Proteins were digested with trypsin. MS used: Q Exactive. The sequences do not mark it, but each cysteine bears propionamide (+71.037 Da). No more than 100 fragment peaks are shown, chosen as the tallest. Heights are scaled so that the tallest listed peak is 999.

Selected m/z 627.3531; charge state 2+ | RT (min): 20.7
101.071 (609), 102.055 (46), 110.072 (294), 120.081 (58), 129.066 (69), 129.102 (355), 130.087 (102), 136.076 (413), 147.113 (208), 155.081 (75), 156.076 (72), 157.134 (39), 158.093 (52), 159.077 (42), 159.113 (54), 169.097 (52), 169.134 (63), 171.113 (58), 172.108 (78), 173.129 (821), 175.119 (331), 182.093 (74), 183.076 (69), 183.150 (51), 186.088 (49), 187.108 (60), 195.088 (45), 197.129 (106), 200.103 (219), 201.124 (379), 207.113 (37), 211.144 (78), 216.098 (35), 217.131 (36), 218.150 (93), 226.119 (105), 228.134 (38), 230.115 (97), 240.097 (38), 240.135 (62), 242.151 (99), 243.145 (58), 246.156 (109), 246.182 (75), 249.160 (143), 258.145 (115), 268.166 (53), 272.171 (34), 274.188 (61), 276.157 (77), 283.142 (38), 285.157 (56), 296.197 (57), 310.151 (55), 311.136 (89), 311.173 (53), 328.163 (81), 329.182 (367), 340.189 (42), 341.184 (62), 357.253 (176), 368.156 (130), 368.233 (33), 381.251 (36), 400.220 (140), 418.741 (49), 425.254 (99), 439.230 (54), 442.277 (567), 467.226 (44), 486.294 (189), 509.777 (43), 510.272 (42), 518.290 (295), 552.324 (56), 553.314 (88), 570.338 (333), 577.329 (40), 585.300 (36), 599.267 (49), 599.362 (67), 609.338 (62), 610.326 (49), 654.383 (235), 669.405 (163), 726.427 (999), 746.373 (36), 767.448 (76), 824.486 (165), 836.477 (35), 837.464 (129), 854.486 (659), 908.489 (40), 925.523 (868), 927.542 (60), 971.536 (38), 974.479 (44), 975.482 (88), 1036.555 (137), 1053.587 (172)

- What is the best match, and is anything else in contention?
  1. SLQAQGVQPVAR (confidence 99%)

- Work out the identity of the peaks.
  175.12 -> y1, 246.16 -> y2, 442.28 -> y4, 570.34 -> y5, 669.41 -> y6, 726.43 -> y7, 854.49 -> y8, 925.52 -> y9, 1053.59 -> y10, 201.12 -> b2, 329.18 -> b3, 400.22 -> b4, 585.30 -> b6, 158.09 -> y1-NH3, 425.25 -> y4-NH3, 553.31 -> y5-NH3, 837.46 -> y8-NH3, 908.49 -> y9-NH3, 1036.56 -> y10-NH3, 311.17 -> b3-H2O, 510.27 -> b5-H2O, 173.13 -> a2, 169.13 -> internal-PV-CO, 171.11 -> internal-VA, 172.11 -> internal-QA-CO, 186.09 -> internal-QG, 197.13 -> internal-PV, 200.10 -> internal-QA, 226.12 -> internal-QP, 228.13 -> internal-VQ, 242.15 -> internal-LQ, 268.17 -> internal-PVA, 285.16 -> internal-QGV, 328.16 -> internal-QAQ, 101.07 -> imm. Q

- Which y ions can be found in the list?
  y1, y2, y4, y5, y6, y7, y8, y9 and y10.

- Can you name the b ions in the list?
  b2, b3, b4 and b6.